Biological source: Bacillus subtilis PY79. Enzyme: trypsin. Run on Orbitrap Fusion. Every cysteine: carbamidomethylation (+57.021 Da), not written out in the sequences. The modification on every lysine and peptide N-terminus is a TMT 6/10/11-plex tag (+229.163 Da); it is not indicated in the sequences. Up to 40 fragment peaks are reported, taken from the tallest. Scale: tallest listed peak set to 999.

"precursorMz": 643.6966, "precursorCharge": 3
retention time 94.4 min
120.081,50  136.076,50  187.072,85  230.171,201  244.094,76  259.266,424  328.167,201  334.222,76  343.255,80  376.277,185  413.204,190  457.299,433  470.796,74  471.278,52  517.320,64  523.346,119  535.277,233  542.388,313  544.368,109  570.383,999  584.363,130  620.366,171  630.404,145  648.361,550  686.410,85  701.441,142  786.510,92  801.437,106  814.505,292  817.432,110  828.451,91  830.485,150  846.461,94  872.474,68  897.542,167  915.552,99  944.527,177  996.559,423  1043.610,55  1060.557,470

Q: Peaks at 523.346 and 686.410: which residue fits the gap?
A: The step is 163.064; tyrosine (Y) has residue mass 163.063 and matches it.

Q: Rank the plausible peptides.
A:
* SVTLAENLADYFK - very strong, 99%

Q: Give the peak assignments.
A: 230.171: tag ion, 376.277: y1, 944.527: b7, 830.485: b6, 630.404: b4, 701.441: b5, 523.346: y2, 801.437: y4, 686.410: y3, 872.474: y5, 517.320: b3, 136.076: Imm-Y, 120.081: Imm-F

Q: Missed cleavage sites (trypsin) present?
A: There are none.

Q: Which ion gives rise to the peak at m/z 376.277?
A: m/z 376.277 is y1: the last residue (K), charge 1+.

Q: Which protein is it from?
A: Nucleotide-binding protein YvcJ (yvcJ, O06973), residues 265 to 277.